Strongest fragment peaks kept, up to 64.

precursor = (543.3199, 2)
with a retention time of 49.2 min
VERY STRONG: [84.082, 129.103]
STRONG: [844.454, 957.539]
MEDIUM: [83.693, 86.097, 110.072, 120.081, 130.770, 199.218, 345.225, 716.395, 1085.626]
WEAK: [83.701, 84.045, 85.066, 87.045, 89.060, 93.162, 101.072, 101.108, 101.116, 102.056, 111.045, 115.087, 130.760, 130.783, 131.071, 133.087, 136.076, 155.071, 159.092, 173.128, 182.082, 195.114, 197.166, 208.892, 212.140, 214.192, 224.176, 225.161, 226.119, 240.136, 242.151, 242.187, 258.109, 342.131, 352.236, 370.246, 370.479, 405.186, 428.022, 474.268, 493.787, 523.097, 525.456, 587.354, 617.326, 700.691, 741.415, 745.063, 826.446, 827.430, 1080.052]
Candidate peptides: {"KLQELEARV": 0.99}
Mods: none
Calculated mass: 1084.6241 Da
Error: +1.1 ppm
Explained intensity: 50%
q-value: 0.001
Protein: Nesprin-3 (SYNE3, Q6ZMZ3)
Position in protein: 844-852
Organism: Homo sapiens
Neutral mass: 1084.625 Da
Ions assigned: 84.045 is imm(E-H2O); 84.082 is imm(K-NH3); 86.097 is imm(L/I); 101.072 is imm(Q); 101.108 is a1; 102.056 is imm(E); 214.192 is a2; 224.176 is b2-H2O; 225.161 is b2-NH3; 242.187 is b2; 345.225 is y3; 352.236 is b3-H2O; 370.246 is b3; 474.268 is y4; 587.354 is y5; 716.395 is y6; 741.415 is b6; 826.446 is y7-H2O; 827.430 is y7-NH3; 844.454 is y7; 957.539 is y8

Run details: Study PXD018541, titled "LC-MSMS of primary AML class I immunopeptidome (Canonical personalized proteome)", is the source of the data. The specimen is from Homo sapiens. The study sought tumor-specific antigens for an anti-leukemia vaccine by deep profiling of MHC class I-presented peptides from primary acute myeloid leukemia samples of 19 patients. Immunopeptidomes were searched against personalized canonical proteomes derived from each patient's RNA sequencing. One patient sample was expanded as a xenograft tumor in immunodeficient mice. Data were acquired on peptides that had not been treated with a protease. Data acquired on Q Exactive HF.